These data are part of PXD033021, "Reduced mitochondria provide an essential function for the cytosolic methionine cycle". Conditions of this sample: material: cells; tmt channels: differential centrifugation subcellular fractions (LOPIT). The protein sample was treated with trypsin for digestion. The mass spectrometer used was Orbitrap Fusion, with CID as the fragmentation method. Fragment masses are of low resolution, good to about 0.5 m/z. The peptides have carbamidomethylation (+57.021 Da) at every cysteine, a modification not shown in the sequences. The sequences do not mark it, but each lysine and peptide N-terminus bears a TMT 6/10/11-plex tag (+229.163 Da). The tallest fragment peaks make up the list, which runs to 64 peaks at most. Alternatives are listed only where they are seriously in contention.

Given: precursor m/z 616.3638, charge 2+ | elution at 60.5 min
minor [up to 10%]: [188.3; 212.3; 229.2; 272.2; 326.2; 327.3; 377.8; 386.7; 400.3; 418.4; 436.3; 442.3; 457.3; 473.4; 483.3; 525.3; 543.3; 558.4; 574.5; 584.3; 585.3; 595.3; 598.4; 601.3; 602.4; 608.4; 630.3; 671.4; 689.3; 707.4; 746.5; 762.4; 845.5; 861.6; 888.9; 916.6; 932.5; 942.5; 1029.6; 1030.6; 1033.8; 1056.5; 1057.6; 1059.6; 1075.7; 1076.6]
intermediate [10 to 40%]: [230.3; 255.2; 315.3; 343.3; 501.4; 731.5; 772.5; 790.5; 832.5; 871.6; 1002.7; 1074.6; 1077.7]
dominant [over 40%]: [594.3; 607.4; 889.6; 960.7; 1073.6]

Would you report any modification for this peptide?
No, none to report.

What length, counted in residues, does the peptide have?
10 residues long.

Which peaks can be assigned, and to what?
272.2 (y2 +PR) | 442.3 (y4 +VA) | 543.3 (y5 +T) | 630.3 (y6 +S) | 731.5 (y7 +T) | 832.5 (y8 +T) | 400.3 (b2 +LG) | 501.4 (b3 +T) | 602.4 (b4 +T) | 689.3 (b5 +S) | 790.5 (b6 +T) | 960.7 (b8 +VA) | 255.2 (y2-NH3) | 326.2 (y3-NH3) | 483.3 (b3-H2O) | 671.4 (b5-H2O) | 772.5 (b6-H2O) | 942.5 (b8-H2O) | 315.3 (a1) | 473.4 (a3) | 574.5 (a4) | 861.6 (a7) | 343.3 (y3 or b1) | 871.6 (b7-H2O or y9-H2O) | 889.6 (y9 or b7) | 607.4 (precursor-H2O++)

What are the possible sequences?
{"LGTTSTVAPR": "very strong"}

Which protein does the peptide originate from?
Tenascin (PAPYR_951, A0ABQ8UT77), residues 1935 to 1944.